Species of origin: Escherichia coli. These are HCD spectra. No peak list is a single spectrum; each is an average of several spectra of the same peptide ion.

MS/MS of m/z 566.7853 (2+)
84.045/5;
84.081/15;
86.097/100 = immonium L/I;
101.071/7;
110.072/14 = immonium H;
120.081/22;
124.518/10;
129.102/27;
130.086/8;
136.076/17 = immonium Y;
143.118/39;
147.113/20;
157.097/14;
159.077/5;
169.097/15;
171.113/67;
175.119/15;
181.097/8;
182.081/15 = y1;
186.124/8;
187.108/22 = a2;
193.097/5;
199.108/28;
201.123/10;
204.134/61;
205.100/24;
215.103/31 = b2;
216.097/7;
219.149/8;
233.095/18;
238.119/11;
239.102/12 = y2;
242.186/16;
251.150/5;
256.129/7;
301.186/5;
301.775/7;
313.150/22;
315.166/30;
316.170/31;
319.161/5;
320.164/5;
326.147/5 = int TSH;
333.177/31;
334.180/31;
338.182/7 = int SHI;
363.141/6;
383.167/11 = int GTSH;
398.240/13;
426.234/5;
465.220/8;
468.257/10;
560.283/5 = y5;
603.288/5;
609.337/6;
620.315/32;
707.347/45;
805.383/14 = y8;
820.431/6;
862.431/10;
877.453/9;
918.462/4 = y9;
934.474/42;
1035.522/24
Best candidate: VDIGTSHIAGY, 0.99
Modifications: none
Share of listed intensity explained: 23%
Protein: Erythronate-4-phosphate dehydrogenase (pdxB, P05459)
Position in protein: 248-258
Organism: Escherichia coli
Order not fixed by the main ion series: V1-D2, G4-S6, H7-A9